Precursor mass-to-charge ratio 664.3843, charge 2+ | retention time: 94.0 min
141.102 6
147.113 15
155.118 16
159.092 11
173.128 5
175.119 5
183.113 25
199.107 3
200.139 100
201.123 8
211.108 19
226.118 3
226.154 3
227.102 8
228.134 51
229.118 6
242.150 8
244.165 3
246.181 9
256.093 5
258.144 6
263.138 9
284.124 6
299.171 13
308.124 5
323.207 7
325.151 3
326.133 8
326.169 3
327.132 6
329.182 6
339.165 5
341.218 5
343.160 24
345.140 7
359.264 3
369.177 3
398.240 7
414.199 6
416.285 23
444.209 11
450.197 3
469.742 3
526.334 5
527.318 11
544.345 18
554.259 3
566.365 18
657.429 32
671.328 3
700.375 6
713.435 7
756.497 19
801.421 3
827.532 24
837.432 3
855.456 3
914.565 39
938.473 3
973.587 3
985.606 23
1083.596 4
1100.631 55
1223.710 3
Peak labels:
  147.113 y1
  246.181 y2
  359.264 y3
  416.285 y4
  544.345 y5
  657.429 y6
  756.497 y7
  827.532 y8
  914.565 y9
  985.606 y10
  1100.631 y11
  228.134 b2
  343.160 b3
  414.199 b4
  527.318 y5-17
  1083.596 y11-17
  211.108 b2-17
  325.151 b3-18
  326.133 b3-17
  554.259 b6-18
  200.139 a2
  201.123 internal LD-28
  229.118 internal LD
  242.150 internal IQ
  258.144 internal SAV
  299.171 internal IQG
  329.182 internal ASAV
  341.218 internal VIQ
  345.140 internal DASA
  398.240 internal VIQG
Hits:
  NLDASAVIQGLVK, 0.99
Modified residues: none
Chemical formula: C58H102N16O19
Mass error: +2.5 ppm
Bond coverage: 11 of 12
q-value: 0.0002
Neutral mass: 1326.754 Da

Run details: Material from Rattus norvegicus was analysed. Enzyme used for proteolysis: trypsin. Recorded with HCD fragmentation (instrument: Q Exactive).